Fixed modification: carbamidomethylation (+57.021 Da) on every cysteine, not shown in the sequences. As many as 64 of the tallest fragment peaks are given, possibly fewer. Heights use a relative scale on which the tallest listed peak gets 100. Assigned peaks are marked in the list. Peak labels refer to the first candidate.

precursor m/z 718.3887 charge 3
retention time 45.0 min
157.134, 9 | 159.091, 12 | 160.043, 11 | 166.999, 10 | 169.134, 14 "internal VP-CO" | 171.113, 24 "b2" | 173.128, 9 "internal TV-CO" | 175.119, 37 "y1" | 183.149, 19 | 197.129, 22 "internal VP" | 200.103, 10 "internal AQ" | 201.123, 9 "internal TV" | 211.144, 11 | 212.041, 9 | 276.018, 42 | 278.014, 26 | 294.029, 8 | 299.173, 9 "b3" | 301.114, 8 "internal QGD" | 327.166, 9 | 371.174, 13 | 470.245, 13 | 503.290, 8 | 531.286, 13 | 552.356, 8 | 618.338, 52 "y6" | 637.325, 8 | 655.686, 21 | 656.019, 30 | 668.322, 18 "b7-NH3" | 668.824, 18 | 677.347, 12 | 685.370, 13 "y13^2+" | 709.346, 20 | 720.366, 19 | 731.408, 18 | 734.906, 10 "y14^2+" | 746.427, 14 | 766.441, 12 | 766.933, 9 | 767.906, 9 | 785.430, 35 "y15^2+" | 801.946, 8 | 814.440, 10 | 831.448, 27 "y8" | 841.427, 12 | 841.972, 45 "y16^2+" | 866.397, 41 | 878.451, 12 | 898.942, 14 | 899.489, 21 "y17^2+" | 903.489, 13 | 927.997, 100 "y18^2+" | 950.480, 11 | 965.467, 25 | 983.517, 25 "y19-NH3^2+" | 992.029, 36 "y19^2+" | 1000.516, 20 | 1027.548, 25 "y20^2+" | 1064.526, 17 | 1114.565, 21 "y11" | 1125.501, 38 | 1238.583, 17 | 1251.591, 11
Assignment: VAQGDLTVRVPADNVGMVGVR - almost certain, 99%
Modifications: none; Molecular formula: C91H157N29O29S; Calculated monoisotopic mass: 2152.1423 Da; Protein: CarD-like transcriptional regulator (FRAAL6525, Q0RBN6); Neutral mass: 2152.144 Da; Stretches of unproven order: R9-V10, P11-D13, N14-V15, G16-V20

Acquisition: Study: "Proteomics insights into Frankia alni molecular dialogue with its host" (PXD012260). Sample origin: Frankia alni ACN14a. The sample: strain: ACN14a. Digestion was done with trypsin. The mass spectrometer used for acquisition was Q Exactive.